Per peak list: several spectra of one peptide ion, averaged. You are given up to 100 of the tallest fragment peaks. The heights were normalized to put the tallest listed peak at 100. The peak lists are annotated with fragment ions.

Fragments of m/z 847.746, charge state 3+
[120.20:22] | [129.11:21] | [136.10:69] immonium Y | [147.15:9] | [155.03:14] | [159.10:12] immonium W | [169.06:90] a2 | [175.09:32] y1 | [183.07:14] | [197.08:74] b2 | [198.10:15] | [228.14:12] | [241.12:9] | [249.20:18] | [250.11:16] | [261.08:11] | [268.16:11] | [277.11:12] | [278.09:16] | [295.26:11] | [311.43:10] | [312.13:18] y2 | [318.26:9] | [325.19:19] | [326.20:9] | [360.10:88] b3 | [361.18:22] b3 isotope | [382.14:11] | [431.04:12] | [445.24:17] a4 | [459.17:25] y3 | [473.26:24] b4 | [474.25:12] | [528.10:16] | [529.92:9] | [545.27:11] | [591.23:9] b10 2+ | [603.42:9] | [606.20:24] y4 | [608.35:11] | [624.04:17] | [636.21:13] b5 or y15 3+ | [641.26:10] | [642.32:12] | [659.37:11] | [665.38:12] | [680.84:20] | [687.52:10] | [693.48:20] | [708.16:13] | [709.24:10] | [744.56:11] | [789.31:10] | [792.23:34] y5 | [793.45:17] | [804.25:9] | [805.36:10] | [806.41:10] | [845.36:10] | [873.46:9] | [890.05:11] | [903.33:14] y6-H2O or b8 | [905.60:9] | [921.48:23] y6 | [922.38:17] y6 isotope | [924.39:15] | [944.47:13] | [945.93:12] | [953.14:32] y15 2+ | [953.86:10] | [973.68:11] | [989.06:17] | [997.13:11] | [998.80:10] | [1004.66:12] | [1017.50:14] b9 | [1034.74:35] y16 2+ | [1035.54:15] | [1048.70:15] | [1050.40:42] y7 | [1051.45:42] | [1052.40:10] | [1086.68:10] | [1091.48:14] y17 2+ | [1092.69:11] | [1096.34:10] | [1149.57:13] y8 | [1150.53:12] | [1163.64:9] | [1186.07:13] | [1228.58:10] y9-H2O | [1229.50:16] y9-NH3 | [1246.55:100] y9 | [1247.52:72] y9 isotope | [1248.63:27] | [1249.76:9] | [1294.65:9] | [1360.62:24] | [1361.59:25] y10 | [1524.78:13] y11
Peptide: PVYIYGPLNYN(deam)PVEEWFFHR (leaning, 80%); PVYIYGPLN(deam)YNPVEEWFFHR (doubtful, 20%)
Positional isomers that this scan does not fully resolve.

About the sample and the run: Species of origin: Zea mays. Frag. method: HCD. The fragment scans are low resolution (about ±0.5 m/z).